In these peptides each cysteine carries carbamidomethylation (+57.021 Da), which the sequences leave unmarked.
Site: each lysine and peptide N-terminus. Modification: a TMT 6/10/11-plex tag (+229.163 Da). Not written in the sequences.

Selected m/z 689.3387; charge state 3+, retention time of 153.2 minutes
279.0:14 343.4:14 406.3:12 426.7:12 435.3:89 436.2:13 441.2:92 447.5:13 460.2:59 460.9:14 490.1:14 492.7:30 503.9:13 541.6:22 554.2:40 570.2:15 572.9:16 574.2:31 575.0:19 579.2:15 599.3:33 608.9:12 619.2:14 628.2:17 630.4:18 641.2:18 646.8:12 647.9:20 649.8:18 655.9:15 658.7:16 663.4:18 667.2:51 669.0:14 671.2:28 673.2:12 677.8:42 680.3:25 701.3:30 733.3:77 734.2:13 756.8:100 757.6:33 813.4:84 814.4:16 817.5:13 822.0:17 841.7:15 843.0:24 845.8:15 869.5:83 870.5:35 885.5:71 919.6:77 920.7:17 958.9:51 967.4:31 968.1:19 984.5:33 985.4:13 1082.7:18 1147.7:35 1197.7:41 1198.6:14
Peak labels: 343.4 -> b1, 435.3 -> y8^2, 441.2 -> y4, 492.7 -> y9^2, 554.2 -> y5, 574.2 -> y10^2, 599.3 -> b7^2, 647.9 -> b8^2, 667.2 -> y11^2, 701.3 -> y6, 756.8 -> b10^2, 813.4 -> b11^2, 869.5 -> y8, 870.5 -> y8+i, 919.6 -> b5, 920.7 -> b5+i, 967.4 -> b14^2, 984.5 -> y9, 985.4 -> y9+i, 1082.7 -> b6, 1197.7 -> b7, 1198.6 -> b7+i
Candidate peptides:
1. IDQFWYDPAFLGNHN [99%]
Modifications: only the fixed ones
Chemical formula: C95[13C]4H133N22[15N]O26
Calculated mass: 2064.9897 Da
Precursor error: +2.2 ppm
Share of listed intensity explained: 51%
Bond coverage: 10 of 14
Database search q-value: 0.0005
Protein: 4-alpha-glucanotransferase (PAPYR_1866, A0ABQ8UTR8)
Protein positions: 918-932
Organism: Paratrimastix pyriformis
Measured neutral mass: 2064.994 Da
Termini: one end was not made by the enzyme

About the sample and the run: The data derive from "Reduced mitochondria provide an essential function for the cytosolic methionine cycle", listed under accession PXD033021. The sample comes from Paratrimastix pyriformis. Sample details: material: cells; tmt channels: differential centrifugation subcellular fractions (LOPIT). The proteins were cleaved with trypsin. Which instrument and fragmentation? Orbitrap Fusion and CID. Fragment m/z values are accurate only to about 0.5.